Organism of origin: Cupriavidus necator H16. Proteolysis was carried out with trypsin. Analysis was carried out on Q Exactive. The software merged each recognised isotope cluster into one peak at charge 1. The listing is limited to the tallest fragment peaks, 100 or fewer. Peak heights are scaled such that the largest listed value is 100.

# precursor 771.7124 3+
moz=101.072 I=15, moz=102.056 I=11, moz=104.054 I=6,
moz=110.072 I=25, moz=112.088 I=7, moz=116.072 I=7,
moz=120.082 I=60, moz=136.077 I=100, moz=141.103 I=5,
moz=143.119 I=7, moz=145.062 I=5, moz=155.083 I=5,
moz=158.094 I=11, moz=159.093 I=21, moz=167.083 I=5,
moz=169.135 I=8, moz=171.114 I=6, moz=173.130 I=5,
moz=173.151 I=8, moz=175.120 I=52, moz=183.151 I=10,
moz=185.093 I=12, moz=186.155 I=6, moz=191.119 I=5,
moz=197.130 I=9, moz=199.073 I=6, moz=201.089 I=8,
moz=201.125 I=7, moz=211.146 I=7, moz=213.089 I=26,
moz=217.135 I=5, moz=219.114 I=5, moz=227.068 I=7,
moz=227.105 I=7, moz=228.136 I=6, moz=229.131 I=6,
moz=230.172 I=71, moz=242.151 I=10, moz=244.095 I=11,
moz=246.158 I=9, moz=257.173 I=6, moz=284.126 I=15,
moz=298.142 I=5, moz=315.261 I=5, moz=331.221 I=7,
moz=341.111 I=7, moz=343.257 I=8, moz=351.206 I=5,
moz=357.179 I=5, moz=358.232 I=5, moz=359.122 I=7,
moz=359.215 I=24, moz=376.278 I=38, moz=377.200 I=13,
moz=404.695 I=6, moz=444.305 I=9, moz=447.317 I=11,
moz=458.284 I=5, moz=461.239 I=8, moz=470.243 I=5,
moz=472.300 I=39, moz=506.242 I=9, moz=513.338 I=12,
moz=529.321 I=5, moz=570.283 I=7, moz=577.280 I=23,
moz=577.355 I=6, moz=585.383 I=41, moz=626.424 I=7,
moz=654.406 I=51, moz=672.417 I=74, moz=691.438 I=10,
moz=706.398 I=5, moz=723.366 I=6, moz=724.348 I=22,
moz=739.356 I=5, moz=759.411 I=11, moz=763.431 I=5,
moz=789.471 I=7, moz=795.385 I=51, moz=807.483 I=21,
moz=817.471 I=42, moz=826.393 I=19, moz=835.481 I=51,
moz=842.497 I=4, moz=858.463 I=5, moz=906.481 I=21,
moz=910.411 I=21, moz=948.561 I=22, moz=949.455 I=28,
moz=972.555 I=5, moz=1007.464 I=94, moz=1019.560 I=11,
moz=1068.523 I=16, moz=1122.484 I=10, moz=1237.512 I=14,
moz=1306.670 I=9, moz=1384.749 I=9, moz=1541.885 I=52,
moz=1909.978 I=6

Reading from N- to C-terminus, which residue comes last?
Residue: arginine (R).

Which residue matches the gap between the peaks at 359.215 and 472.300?
The match is leucine or isoleucine (L/I): gap 113.085, residue mass 113.084.

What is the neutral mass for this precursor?
It is 2312.115 Da, since (m/z − 1.00728) × 3 gives that value.

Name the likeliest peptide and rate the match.
  [TMT6plex]-ELISYLQDDPDAFAEMAR | 0.99

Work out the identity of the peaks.
- y1 +R, 175.120
- y2 +A, 246.158
- y3 +M, 377.200
- y4 +E, 506.242
- y5 +A, 577.280
- y6 +F, 724.348
- y7 +A, 795.385
- y8 +D, 910.411
- y9 +P, 1007.464
- y10 +D, 1122.484
- y11 +D, 1237.512
- b1 +[TMT6plex]-E, 359.215
- b2 +L, 472.300
- b3 +I, 585.383
- b4 +S, 672.417
- b5 +Y, 835.481
- b6 +L, 948.561
- b9 +QDD, 1306.670
- y1-NH3, 158.094
- y2-NH3, 229.131
- b4-H2O, 654.406
- b5-H2O, 817.471
- a1, 331.221
- a2, 444.305
- a5, 807.483
- int(IS-CO), 173.130
- int(DP-CO), 185.093
- int(AF-CO), 191.119
- int(AE), 201.089
- int(IS), 201.125
- int(DP), 213.089
- int(AF), 219.114
- int(LQ), 242.151
- int(QD), 244.095
- int(PDA), 284.126
- int(LQD), 357.179
- int(QDD), 359.122
- imm(Q), 101.072
- imm(E), 102.056
- imm(M), 104.054
- imm(R-NH3), 112.088
- imm(F), 120.082
- imm(Y), 136.077
- tag ion, 230.172

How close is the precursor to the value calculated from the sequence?
-1.9 ppm, based on a calculated m/z of 771.7139.